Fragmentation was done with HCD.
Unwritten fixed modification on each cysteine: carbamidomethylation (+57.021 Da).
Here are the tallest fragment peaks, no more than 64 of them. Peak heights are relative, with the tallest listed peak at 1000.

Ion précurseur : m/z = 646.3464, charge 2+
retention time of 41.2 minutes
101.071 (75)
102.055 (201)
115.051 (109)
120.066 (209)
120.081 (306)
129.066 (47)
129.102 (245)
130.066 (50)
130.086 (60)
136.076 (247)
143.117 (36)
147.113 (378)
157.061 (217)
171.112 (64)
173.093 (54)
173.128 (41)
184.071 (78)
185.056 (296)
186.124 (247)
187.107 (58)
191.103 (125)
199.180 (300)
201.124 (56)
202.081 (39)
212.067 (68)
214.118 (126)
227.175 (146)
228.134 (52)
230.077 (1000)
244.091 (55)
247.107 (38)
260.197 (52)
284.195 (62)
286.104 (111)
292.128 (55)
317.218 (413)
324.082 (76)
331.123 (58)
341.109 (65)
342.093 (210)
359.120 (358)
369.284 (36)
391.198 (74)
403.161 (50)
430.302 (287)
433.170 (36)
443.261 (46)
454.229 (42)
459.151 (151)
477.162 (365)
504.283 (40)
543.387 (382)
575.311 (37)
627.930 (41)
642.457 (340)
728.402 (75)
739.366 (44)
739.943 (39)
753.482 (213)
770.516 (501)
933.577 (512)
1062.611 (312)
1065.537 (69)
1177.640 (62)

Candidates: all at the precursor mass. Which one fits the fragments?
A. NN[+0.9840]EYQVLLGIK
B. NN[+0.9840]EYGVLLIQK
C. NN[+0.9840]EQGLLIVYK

A = NN[+0.9840]EYQVLLGIK. The matched b and y ions number 12 for A, 7 for B and 6 for C.

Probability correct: 90%
Could also be: N[+0.9840]NEYQVLLGIK - 10%
Peak annotations (best match): 230.08 (b2), 933.58 (y8), 770.52 (y7), 317.22 (y3), 543.39 (y5), 147.11 (y1), 359.12 (b3), 642.46 (y6), 1062.61 (y9), 199.18 (internal LL-CO), 430.30 (y4), 136.08 (immonium Y), 129.10 (y1-H2O), 753.48 (y7-NH3), 342.09 (b3-NH3), 102.06 (immonium E), 227.18 (internal LL), 101.07 (immonium Q), 391.20 (internal YQV), 212.07 (b2-H2O), 341.11 (b3-H2O), 171.11 (internal LG), 1177.64 (y10), 284.20 (internal LLG), 130.09 (y1-NH3), 331.12 (a3), 292.13 (internal YQ), 228.13 (internal QV), 260.20 (y2), 504.28 (internal YQVL), 202.08 (a2), 143.12 (internal LG-CO)